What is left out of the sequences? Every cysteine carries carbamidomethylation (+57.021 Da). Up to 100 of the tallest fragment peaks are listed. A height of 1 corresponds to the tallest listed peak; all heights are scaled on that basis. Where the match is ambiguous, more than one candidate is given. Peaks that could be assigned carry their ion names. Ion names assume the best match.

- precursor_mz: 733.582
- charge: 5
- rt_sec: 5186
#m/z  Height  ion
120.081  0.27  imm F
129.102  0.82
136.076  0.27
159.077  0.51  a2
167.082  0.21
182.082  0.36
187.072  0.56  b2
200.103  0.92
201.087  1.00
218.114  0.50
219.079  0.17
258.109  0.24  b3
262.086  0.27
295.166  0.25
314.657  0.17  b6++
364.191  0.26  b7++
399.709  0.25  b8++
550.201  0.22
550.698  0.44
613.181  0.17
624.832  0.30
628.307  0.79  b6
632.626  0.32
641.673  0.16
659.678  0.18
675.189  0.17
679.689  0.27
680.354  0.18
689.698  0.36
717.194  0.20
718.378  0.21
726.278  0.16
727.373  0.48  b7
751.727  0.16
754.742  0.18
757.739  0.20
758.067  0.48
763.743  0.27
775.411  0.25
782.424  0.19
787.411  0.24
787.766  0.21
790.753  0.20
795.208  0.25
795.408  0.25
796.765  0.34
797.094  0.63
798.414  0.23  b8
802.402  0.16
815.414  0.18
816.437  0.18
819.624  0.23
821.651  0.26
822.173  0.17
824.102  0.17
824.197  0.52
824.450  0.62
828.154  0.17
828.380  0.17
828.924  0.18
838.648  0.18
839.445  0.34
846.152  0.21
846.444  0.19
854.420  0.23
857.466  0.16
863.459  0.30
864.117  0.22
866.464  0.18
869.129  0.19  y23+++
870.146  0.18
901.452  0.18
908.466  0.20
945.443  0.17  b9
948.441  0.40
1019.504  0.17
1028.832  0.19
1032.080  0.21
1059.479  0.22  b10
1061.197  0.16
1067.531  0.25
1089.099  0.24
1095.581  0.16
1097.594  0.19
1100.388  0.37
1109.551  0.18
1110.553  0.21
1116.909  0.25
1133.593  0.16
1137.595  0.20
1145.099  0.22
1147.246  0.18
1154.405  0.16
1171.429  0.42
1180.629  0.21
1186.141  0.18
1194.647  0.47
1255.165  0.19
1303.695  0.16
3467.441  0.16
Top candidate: DAAKNQVAM[Oxidation]NPTNTVFDAKRLIGRRFDDAVVQS (90%)
Chemical formula: C156H255N49O51S; Matched intensity: 16%; Bond coverage: 7 of 32; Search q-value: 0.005; Neutral mass: 3662.874 Da; Residues the ladder does not order: D1-A2, K4-Q6, P11-S33

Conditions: Proteins were digested with Asp-N. Instrument used: Orbitrap Exploris 480. Fragmentation used: HCD.